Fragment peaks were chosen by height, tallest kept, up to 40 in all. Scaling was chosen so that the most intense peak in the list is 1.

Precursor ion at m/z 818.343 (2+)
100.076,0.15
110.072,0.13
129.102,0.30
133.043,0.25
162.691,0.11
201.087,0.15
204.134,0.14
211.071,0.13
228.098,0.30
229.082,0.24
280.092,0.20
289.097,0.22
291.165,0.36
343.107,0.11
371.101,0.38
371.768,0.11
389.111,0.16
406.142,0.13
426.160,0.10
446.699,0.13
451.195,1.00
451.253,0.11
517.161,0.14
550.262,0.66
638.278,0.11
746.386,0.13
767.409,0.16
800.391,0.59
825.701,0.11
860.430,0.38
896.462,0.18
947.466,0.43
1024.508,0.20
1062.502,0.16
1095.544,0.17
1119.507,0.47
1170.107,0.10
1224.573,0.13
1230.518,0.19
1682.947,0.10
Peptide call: [+26.0157]-DSC[+57.0215]QGDSGGPVVC[+57.0215]SGK
Certainty: 85%
Calculated monoisotopic mass: 1634.6665 Da
Measured neutral mass: 1634.671 Da
Peak annotations: 129.102 y1-H2O, 133.043 immonium C(cam), 201.087 a2, 204.134 y2, 211.071 b2-H2O, 229.082 b2, 289.097 int. C[+57.0215]Q, 291.165 y3, 371.101 b3-H2O, 389.111 b3, 451.195 y4, 550.262 y5, 746.386 y7, 860.430 y9, 947.466 y10, 1119.507 y12

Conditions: The sample was prepared from Homo sapiens. Experimental condition: treatment: untreated. Protease for the digest: trypsin. Fragmentation was carried out by HCD, with Orbitrap Exploris 240 as the instrument.